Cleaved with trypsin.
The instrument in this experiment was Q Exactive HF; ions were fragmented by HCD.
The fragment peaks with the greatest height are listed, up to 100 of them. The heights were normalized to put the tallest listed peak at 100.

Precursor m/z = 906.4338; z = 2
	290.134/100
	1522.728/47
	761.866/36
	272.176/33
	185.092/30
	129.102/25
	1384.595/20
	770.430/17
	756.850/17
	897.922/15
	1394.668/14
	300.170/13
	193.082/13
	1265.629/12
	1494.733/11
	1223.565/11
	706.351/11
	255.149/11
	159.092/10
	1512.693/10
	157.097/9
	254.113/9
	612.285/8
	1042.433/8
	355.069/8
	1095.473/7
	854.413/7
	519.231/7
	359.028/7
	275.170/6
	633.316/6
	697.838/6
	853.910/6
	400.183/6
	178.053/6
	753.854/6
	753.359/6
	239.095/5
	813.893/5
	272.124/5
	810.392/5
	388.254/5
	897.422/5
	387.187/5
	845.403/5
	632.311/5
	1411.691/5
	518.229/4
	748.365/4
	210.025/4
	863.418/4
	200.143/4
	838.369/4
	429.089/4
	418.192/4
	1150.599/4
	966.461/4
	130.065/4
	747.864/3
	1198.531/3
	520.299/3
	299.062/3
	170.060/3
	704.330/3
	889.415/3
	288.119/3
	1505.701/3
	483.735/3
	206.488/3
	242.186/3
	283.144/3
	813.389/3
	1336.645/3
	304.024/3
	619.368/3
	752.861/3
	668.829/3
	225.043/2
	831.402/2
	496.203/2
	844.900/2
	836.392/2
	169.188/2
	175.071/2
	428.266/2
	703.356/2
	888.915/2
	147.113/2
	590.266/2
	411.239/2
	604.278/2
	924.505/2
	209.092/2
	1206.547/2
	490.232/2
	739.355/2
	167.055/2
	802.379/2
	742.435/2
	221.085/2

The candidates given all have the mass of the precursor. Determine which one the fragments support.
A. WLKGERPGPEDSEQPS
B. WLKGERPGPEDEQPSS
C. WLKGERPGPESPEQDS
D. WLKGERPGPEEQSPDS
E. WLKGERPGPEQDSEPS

Option B. How many b and y ions match? 14 for A, 22 for B, 12 for C, 14 for D and 12 for E.

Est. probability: 99%
Peak labels: internal PS-CO at 157.10, immonium W at 159.09, y2-H2O at 175.07, internal PS at 185.09, y2 at 193.08, internal LK at 242.19, y3-H2O at 272.12, a2 at 272.18, y3 at 290.13, b2 at 300.17, y4-H2O at 400.18, b3-NH3 at 411.24, y4 at 418.19, b3 at 428.27, internal PGPED at 496.20, b11^2 at 633.32, b12^2 at 697.84, a6 at 742.44, b13-H2O^2 at 752.86, b13-NH3^2 at 753.36, b13-NH3^2 isotope at 753.85, y14^2 at 756.85, b13^2 at 761.87, b6 at 770.43, b14^2 at 810.39, y15^2 at 813.39, b15-H2O^2 at 844.90, b15-NH3^2 at 845.40, b15^2 at 853.91, b15^2 isotope at 854.41, precursor-H2O^2 at 897.42, precursor-NH3^2 at 897.92, b8 at 924.51, y10 at 1042.43, b10 at 1150.60, y11 at 1198.53, b11 at 1265.63, y13 at 1384.60, b12 at 1394.67, a13 at 1494.73, b13-NH3 at 1505.70, y14 at 1512.69, b13 at 1522.73